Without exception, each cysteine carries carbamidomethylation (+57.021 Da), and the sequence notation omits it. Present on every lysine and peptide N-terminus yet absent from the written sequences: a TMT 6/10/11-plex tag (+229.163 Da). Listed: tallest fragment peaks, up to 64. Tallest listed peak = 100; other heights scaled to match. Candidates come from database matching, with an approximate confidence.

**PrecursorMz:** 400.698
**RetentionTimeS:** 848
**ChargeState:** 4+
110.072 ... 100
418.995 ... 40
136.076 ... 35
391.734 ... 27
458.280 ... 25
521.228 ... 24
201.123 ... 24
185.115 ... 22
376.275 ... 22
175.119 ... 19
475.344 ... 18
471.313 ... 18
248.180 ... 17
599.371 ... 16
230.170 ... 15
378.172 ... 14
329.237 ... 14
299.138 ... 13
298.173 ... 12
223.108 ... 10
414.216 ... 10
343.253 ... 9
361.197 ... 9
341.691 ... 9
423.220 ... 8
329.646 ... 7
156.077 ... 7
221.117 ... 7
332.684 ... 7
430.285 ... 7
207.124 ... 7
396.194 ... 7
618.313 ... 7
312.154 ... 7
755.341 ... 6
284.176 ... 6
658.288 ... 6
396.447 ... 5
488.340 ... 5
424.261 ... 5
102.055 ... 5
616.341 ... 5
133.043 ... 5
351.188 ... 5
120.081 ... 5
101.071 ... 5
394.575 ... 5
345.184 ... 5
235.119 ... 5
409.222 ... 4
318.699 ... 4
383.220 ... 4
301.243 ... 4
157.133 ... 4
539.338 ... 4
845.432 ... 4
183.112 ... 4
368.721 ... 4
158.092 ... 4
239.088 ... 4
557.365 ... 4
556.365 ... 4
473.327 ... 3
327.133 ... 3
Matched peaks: y1 +R at 175.119, y2 +W at 361.197, y3 +C at 521.228, y4 +H at 658.288, y4²⁺ at 329.646, y5 +P at 755.341, y5²⁺ at 378.172, b1 +V at 329.237, b2 +E at 458.280, b3²⁺ +H at 298.173, b4²⁺ +S at 341.691, b5 +Y at 845.432, b5²⁺ at 423.220, y1-NH3 at 158.092, b4-H2O²⁺ at 332.684, b5-H2O²⁺ at 414.216, a1 at 301.243, a2 at 430.285, p-H2O⁴⁺ at 396.194, PH-CO internal at 207.124, PH internal at 235.119, Imm-E at 102.055, Imm-H at 110.072, Imm-C(cam) at 133.043, Imm-Y at 136.076, tag ion at 230.170, p-H2O⁴⁺+i at 396.447
Match: VEHSYPHCWR
Estimated probability: 99%
Runners-up: nothing close
Modified residues: only the fixed ones; Calculated monoisotopic mass: 1598.7615 Da; Explained intensity: 51%; Cleavages seen: 9 of 9; Species: Oceanidesulfovibrio marinus; Observed mass: 1598.763 Da

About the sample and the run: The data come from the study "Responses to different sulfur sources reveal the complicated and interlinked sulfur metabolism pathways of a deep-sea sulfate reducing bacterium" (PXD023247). Organism(s): Oceanidesulfovibrio marinus. Conditions of this sample: run type: fraction series; strain: CS1; material: cells. The proteins underwent trypsin digestion. These are HCD spectra acquired on Q Exactive Plus.